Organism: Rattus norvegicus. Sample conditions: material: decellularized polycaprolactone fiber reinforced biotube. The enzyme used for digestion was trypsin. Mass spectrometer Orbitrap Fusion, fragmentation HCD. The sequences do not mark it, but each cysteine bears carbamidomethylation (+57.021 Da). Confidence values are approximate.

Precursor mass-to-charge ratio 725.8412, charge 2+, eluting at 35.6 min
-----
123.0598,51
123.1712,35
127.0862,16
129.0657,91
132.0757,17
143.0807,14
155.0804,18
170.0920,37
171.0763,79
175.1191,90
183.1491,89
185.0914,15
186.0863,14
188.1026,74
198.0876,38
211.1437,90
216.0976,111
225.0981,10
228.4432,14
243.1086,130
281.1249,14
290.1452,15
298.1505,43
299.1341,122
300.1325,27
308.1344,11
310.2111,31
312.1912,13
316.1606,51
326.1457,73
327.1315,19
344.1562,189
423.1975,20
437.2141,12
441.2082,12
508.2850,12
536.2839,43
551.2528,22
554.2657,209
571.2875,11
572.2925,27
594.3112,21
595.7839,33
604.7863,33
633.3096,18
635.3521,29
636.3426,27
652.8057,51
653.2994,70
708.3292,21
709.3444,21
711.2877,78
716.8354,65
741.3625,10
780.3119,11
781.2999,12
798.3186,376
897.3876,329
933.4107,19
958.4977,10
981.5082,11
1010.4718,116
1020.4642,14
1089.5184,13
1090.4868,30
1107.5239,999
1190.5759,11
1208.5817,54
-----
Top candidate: GANTPIVSCNFDR (very strong)
Elemental formula: C60H95N19O21S | Monoisotopic mass: 1449.6671 Da | Precursor error: +0.5 ppm | Matched intensity: 83% | Bonds covered: 11 of 12 | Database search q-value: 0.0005 | Protein: Myoferlin (Myof, A0ABK0LPZ8) | Protein positions: 1123-1135 | Protein's organism: Rattus norvegicus | Observed mass: 1449.668 Da | Termini: one end was not made by the enzyme | Stretches of unproven order: G1-A2
Peak annotations:
| m/z | ion |
|---|---|
| 129.07 | b2 |
| 175.12 | y1 |
| 183.15 | internal-PI-CO |
| 186.09 | internal-AN |
| 188.10 | internal-NT-CO |
| 198.09 | internal-NT-H2O |
| 211.14 | internal-PI |
| 216.10 | internal-NT |
| 225.10 | b3-H2O |
| 243.11 | b3 |
| 290.15 | y2 |
| 310.21 | internal-PIV |
| 312.19 | internal-TPI |
| 316.16 | a4 |
| 326.15 | b4-H2O |
| 327.13 | b4-NH3 |
| 344.16 | b4 |
| 423.20 | b5-H2O |
| 437.21 | y3 |
| 441.21 | b5 |
| 536.28 | b6-H2O |
| 551.25 | y4 |
| 554.27 | y9^2 |
| 595.78 | y10-H2O^2 |
| 604.79 | y10^2 |
| 635.35 | b7-H2O |
| 652.81 | y11-H2O^2 |
| 653.30 | y11-NH3^2 |
| 711.29 | y5 |
| 716.84 | parent-H2O^2 |
| 780.31 | y6-H2O |
| 781.30 | y6-NH3 |
| 798.32 | y6 |
| 897.39 | y7 |
| 1010.47 | y8 |
| 1089.52 | y9-H2O |
| 1107.52 | y9 |
| 1208.58 | y10 |